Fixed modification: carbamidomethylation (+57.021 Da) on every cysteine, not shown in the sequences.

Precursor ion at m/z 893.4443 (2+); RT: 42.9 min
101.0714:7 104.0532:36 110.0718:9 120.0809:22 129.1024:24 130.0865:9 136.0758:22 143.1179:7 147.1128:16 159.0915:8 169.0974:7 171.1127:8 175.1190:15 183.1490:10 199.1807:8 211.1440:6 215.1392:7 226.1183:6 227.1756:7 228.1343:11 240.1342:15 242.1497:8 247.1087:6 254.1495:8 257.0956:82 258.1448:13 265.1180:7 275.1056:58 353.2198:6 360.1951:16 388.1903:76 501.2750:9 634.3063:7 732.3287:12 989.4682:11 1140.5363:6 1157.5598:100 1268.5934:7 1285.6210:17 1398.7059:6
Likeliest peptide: [Acetyl]-TMLLQPAGSLGSYSYR [probable]
Chemical formula: C79H124N20O25S; Precursor error: -1.5 ppm; Share of listed intensity explained: 80%; Protein match: Prostaglandin-H2 D-isomerase (PTGDS, P41222); Protein's organism: Homo sapiens; Order not shown by the fragments: T1-M2, P6-A7, G8-L10, G11-Y15
Ion assignments:
175.1190,y1
732.3287,y6
989.4682,y9
1157.5598,y11
1285.6210,y12
1398.7059,y13
275.1056,b2
388.1903,b3
501.2750,b4
1140.5363,y11-NH3
1268.5934,y12-NH3
634.3063,y12-H2O 2+
257.0956,b2-H2O
247.1087,a2
360.1951,a3
143.1179,int. LG-CO
169.0974,int. PA
171.1127,int. LG
199.1807,int. LL-CO
226.1183,int. QP
227.1756,int. LL
240.1342,int. GSL-H2O
242.1497,int. LQ
258.1448,int. GSL
101.0714,Imm-Q
104.0532,Imm-M
136.0758,Imm-Y

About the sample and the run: Derived from Homo sapiens. Sample conditions: run type: fraction series; material: post-mortem brain tissue; clinical group: dementia; fraction: ERLIC fraction 04. Cleaved with trypsin. Ions fragmented via HCD.